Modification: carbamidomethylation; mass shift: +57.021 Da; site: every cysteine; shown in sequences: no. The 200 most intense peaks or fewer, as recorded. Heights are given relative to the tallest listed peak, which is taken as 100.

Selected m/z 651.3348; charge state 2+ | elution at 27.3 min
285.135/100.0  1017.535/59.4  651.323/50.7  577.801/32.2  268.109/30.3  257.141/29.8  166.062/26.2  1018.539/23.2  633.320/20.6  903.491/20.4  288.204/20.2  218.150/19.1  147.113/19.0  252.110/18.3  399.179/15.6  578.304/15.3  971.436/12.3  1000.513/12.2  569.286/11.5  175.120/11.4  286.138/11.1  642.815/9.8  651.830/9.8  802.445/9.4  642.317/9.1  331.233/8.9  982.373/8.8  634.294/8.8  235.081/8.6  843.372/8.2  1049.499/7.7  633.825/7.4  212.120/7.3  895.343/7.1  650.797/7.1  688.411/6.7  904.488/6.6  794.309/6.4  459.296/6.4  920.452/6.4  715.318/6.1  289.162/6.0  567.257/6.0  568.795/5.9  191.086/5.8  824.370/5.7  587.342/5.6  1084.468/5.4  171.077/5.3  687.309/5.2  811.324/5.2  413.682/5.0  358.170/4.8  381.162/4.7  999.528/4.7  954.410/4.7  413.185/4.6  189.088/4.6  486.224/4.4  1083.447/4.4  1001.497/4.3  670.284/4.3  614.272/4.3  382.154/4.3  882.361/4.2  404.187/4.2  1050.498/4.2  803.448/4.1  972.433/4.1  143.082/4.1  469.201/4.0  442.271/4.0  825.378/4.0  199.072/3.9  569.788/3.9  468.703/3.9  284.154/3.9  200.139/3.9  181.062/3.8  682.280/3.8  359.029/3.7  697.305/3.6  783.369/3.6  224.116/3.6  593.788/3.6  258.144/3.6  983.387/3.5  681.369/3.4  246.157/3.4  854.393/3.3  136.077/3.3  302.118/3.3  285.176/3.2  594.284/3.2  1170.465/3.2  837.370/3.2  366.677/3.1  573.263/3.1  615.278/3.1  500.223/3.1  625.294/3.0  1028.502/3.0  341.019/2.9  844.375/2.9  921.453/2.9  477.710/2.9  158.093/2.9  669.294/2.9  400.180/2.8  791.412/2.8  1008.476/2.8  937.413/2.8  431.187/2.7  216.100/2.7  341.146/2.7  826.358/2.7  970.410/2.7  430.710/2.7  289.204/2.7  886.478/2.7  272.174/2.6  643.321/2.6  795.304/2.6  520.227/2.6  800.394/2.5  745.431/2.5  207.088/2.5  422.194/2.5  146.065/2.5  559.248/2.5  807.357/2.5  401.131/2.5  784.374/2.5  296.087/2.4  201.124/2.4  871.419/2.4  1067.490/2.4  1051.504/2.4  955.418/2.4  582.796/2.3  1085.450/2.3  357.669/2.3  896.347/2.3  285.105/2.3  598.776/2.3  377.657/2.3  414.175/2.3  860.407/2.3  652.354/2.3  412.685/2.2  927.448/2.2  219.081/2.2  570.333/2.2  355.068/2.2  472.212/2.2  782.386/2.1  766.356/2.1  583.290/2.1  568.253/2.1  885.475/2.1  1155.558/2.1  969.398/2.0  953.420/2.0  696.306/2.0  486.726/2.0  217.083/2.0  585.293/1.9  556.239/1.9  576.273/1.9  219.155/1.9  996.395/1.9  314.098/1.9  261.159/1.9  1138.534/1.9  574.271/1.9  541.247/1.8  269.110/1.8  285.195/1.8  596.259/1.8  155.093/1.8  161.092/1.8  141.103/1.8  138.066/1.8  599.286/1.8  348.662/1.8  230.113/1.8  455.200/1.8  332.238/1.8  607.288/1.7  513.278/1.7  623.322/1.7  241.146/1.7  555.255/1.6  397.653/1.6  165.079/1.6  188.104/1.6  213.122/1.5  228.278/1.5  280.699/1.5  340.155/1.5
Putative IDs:
#1 FHNTNTQQLAK, probability 0.99
Mods: none
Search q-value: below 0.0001
Neutral mass: 1300.655 Da
Peak labels:
ion	m/z
y1	147.11
y2	218.15
y3	331.23
y4	459.30
y7	802.45
y8	903.49
y9	1017.54
y10^2	577.80
b2	285.14
b3	399.18
b4	500.22
b5	614.27
b6	715.32
b7	843.37
b7^2	422.19
b8	971.44
b8^2	486.22
b10	1155.56
y2-18	200.14
y2-17	201.12
y4-17	442.27
y5-17	570.33
y8-18	885.48
y9-18	999.53
y9-17	1000.51
y10-18^2	568.80
b3-17	382.15
b5-18	596.26
b6-18	697.31
b7-17	826.36
b7-18^2	413.19
b7-17^2	413.68
b8-18	953.42
b8-17	954.41
b8-17^2	477.71
b9-17	1067.49
b10-17	1138.53
a2	257.14
internal NT-28	188.10
internal NT	216.10
internal HN-28	224.12
internal TQ	230.11
internal HN	252.11
internal NTNT	431.19
y2 isotope	219.16
a2 isotope	258.14
b2 isotope	286.14
y3 isotope	332.24
b3 isotope	400.18
b8^2 isotope	486.73
y10^2 isotope	578.30
b5 isotope	615.28
y7 isotope	803.45
b7 isotope	844.38
y8 isotope	904.49
b8-17 isotope	955.42
b8 isotope	972.43
y9 isotope	1018.54

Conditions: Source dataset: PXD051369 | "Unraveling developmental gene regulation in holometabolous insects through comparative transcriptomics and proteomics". Organism of origin: Bombyx mori. Sample details: material: whole animal; time: pupa, day 3 post-pupation; stage: pupa. Digestion was done with trypsin. Note that the data were acquired on Orbitrap Exploris 480 with HCD fragmentation.